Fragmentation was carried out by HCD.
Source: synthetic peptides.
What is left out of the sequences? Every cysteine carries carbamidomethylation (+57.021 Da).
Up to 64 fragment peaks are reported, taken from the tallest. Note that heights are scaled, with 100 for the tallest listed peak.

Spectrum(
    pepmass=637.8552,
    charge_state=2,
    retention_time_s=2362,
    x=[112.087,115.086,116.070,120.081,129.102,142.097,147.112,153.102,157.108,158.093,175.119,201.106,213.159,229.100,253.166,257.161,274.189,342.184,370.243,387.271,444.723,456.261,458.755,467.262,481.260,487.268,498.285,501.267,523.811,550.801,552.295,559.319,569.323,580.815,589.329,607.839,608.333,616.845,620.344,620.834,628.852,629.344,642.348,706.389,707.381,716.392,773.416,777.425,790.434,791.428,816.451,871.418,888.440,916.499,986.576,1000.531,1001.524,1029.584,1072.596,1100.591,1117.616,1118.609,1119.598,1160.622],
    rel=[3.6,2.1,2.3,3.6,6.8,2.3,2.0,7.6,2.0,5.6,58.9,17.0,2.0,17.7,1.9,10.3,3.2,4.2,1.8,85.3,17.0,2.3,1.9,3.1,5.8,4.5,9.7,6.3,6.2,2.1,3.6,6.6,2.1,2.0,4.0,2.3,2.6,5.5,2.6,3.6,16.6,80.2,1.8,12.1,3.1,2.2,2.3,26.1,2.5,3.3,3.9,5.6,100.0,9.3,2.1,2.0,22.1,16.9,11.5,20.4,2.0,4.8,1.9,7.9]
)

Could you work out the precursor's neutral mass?
(m/z − 1.00728) × 2 = 1273.696 Da.

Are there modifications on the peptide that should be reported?
Nope.

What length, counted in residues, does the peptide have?
The peptide is 11 residues long.

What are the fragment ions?
ion	m/z
y1	175.119
y2	274.189
y3	387.271
y5	559.319
y6	706.389
y7	777.425
y8²⁺	467.262
y9²⁺	523.811
y10²⁺	589.329
b2	229.100
b3	342.184
b4	498.285
b5	569.323
b6	716.392
b7	773.416
b8	888.440
b8²⁺	444.723
b9	1001.524
b9²⁺	501.267
b10	1100.591
b10²⁺	550.801
y1-H2O	157.108
y1-NH3	158.093
y2-NH3	257.161
y3-NH3	370.243
y8-NH3	916.499
y8-NH3²⁺	458.755
y9-NH3	1029.584
y10-NH3	1160.622
y10-NH3²⁺	580.815
b4-NH3	481.260
b5-NH3	552.295
b8-NH3	871.418
a2	201.106
a10	1072.596
precursor-H2O²⁺	628.852
precursor-NH3²⁺	629.344
internal-IV	213.159
R-NH3 immonium	112.087
F immonium	120.081

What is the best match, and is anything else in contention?
PMLRAFGDIVR, 99%

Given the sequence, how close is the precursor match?
Using the theoretical m/z of 637.8555, one obtains an error of -0.5 ppm.